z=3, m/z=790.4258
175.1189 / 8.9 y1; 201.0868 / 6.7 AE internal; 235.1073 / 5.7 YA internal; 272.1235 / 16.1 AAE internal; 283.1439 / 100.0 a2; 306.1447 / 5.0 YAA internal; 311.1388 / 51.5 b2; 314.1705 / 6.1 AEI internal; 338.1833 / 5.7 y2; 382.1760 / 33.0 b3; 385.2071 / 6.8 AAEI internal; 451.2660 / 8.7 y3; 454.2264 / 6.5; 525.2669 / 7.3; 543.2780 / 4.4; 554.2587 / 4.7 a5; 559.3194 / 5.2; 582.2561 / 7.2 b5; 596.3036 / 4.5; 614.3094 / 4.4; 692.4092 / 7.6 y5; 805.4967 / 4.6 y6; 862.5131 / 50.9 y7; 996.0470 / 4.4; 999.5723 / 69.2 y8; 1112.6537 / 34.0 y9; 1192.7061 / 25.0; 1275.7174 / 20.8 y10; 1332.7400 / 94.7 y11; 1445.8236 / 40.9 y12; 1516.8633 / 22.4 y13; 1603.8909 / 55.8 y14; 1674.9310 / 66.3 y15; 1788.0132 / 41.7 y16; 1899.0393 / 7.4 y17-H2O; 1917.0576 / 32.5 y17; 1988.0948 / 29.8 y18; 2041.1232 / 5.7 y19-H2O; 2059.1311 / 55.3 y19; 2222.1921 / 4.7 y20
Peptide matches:
- FYAAEIASAIGYLHGLQIIYR (secure)
Modifications: none; Chemical formula: C113H169N27O29; Explained intensity: 94%; Backbone bonds with an ion: 19 of 20; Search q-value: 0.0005; Source protein: Uncharacterized protein (NEMVEDRAFT_v1g115630, A7SEW2)

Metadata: Source organism: Nematostella vectensis. Cleavage enzyme: trypsin. The measurements were made on Q Exactive. Processing: isotope clusters collapsed and converted to charge 1; other peaks left as measured.